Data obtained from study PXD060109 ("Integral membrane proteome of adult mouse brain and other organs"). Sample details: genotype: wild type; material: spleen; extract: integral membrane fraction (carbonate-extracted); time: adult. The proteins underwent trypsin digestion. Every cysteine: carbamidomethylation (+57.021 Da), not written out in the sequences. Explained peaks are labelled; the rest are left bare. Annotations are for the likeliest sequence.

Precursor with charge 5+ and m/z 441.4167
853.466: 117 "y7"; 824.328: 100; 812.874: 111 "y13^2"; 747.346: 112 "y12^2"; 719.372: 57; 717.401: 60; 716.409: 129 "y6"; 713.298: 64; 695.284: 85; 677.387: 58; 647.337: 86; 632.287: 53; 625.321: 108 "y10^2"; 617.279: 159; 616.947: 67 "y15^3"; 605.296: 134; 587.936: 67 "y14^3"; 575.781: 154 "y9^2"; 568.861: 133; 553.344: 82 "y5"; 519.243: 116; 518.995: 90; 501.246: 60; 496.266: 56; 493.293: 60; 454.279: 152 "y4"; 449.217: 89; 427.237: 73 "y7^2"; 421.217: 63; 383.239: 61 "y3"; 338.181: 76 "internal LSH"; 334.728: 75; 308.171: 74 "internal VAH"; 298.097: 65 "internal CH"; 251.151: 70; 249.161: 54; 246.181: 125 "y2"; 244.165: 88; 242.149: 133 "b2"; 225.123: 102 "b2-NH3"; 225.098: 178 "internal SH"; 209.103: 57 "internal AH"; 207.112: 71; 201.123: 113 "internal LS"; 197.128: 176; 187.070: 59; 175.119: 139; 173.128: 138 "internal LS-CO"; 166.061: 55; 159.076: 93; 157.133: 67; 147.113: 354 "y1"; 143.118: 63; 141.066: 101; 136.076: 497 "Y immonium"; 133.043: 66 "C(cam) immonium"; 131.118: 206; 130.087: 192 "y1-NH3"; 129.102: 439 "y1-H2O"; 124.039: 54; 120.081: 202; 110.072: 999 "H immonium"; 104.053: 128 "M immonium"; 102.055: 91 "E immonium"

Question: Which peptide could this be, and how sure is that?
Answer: LQLSHMDEVCHHYVAHVK
ID confidence: secure

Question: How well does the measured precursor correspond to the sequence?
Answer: m/z calculated: 441.4165. Resulting error: +0.4 ppm.

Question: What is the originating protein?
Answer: Integrin alpha-9 (Itga9, B8JK39), residues 547 to 564.

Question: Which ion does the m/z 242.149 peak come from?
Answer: m/z 242.149 is due to b2, that is, the first 2 residues (LQ), charge 1+.

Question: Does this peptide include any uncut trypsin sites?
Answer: Zero missed sites.